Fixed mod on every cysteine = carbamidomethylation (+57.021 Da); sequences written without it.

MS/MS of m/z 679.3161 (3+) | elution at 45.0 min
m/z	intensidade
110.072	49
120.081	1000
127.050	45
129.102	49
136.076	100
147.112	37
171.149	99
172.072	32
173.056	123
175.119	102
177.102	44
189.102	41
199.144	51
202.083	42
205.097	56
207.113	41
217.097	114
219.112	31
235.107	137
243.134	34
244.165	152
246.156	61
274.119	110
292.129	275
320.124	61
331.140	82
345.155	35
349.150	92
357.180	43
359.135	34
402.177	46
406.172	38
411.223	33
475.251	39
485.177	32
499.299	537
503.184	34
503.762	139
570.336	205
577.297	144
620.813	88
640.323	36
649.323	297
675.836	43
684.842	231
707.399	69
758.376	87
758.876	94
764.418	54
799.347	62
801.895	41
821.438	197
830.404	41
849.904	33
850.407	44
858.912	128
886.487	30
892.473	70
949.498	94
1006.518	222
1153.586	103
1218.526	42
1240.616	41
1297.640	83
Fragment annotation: 175.119 (y1 +R), 246.156 (y2 +A), 499.299 (y5 +PGV), 570.336 (y6 +A), 707.399 (y7 +H), 764.418 (y8 +G), 821.438 (y9 +G), 411.223 (y9 2+), 892.473 (y10 +A), 949.498 (y11 +G), 475.251 (y11 2+), 1006.518 (y12 +G), 503.762 (y12 2+), 1153.586 (y13 +F), 577.297 (y13 2+), 1240.616 (y14 +S), 620.813 (y14 2+), 1297.640 (y15 +G), 649.323 (y15 2+), 684.842 (y16 2+ +A), 758.376 (y17 2+ +F), 801.895 (y18 2+ +S), 830.404 (y19 2+ +G), 858.912 (y20 2+ +G), 173.056 (b2 +GN[+0.9840]), 320.124 (b3 +F), 640.323 (y15-H2O 2+), 675.836 (y16-H2O 2+), 849.904 (y20-H2O 2+), 850.407 (y20-NH3 2+), 359.135 (b4-H2O), 503.184 (b6-H2O), 292.129 (a3), 177.102 (internal FG-CO), 202.083 (internal GGS), 205.097 (internal FG), 207.113 (internal SF-CO), 217.097 (internal SF-H2O), 219.112 (internal FA), 235.107 (internal SF), 349.150 (internal FGGS), 110.072 (immonium H), 120.081 (immonium F), 758.876 (y17 2+ isotope)
Match: GN[+0.9840]FGGSFAGSFGGAGGHAPGVAR, probability 0.95
Modified residues: deamidation on N2
Explained intensity: 83%
Backbone bonds with an ion: 19 of 22
Protein match: Heterogeneous nuclear ribonucleoprotein M (Hnrnpm, Q9D0E1)
Organism: Mus musculus
Precursor neutral mass: 2034.926 Da

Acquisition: The sample was obtained from Mus musculus. Experimental condition: material: brain lysate; extract: RNA pulldown eluate (biotin elution). Enzymatic digestion was performed using trypsin. The mass spectrometer used for acquisition was Q Exactive HF.